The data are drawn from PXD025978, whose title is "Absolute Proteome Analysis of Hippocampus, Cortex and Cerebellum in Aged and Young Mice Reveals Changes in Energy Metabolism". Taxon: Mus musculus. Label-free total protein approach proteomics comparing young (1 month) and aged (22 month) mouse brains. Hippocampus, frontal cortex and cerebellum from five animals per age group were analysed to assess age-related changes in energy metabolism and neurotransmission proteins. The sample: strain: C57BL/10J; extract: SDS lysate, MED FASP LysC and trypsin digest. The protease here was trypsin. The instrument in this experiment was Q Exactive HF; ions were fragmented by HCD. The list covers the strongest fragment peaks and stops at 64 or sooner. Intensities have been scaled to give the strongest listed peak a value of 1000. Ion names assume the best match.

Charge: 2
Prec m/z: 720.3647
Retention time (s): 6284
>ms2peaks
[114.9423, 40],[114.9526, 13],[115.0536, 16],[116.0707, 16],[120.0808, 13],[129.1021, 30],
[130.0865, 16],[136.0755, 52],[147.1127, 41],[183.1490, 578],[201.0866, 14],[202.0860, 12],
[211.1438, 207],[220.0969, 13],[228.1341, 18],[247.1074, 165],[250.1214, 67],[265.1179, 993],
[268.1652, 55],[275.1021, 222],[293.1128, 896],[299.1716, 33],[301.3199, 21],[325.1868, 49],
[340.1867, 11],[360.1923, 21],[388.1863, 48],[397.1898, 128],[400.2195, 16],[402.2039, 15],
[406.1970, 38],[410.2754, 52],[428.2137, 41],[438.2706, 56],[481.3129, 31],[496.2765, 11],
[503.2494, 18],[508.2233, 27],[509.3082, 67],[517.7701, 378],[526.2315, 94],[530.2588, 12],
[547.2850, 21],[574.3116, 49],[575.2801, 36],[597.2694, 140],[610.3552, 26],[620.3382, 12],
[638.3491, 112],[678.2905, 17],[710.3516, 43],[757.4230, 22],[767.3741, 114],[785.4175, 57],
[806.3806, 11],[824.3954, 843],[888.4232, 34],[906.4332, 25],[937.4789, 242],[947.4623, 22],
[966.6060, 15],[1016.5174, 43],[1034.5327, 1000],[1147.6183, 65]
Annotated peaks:
  147.1127 y1 +K
  250.1214 y2 +C
  397.1898 y3 +F
  526.2315 y4 +E
  597.2694 y5 +A
  710.3516 y6 +L
  767.3741 y7 +G
  824.3954 y8 +G
  937.4789 y9 +I
  1034.5327 y10 +P
  517.7701 y10^2
  1147.6183 y11 +L
  574.3116 y11^2
  293.1128 b2 +EY
  406.1970 b3 +L
  503.2494 b4 +P
  129.1021 y1-18
  130.0865 y1-17
  508.2233 y4-18
  806.3806 y8-18
  1016.5174 y10-18
  275.1021 b2-18
  388.1863 b3-18
  265.1179 a2
  183.1490 int LP-28
  201.0866 int AE
  211.1438 int LP
  228.1341 int IGG
  268.1652 int PIG
  299.1716 int GGLA
  325.1868 int PIGG
  438.2706 int PIGGL
  509.3082 int PIGGLA
  120.0808 imm(F)
  136.0755 imm(Y)
Putative IDs:
1. EYLPIGGLAEFCK (0.99)
Modified residues: none
Precursor mass error: -1.2 ppm
Intensity explained: 88%
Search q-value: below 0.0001
Source protein: Aspartate aminotransferase, mitochondrial (Got2, P05202)
Species: Mus musculus
Neutral mass: 1438.715 Da